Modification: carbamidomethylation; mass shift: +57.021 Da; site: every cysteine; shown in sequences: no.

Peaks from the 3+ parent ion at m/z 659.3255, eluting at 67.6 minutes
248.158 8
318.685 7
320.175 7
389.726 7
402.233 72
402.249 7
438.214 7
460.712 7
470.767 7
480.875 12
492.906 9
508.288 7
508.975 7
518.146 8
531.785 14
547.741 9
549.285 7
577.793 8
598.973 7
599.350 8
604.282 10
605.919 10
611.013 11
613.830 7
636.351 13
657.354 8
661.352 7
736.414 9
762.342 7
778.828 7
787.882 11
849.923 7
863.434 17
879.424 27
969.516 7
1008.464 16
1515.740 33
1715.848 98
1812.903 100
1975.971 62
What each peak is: [(248.158, "y2"), (402.233, "y4"), (604.282, "y6"), (879.424, "y9"), (1008.464, "y10"), (1515.740, "y15"), (1715.848, "y17"), (1812.903, "y18"), (661.352, "b6"), (549.285, "b10++"), (577.793, "b11++"), (787.882, "b15++"), (849.923, "y17-NH3++"), (1975.971, "precursor")]
Candidate sequences:
- YPTVSIHGIEGAFSDPGTK	99%
Elemental formula: C89H134N22O29
Calculated mass: 1974.9687 Da
Cleavages seen: 10 of 18
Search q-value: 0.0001
From protein: Carnosine dipeptidase 1 (cndp1, A0A8C9ZUT4)
Precursor neutral mass: 1974.955 Da
Order taken from the database: T3-V4, S5-I6, H7-I9, A12-F13, S14-D15, P16-G17, T18-K19

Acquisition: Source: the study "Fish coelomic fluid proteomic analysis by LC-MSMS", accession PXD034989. The protease used was trypsin. Acquired on timsTOF Pro.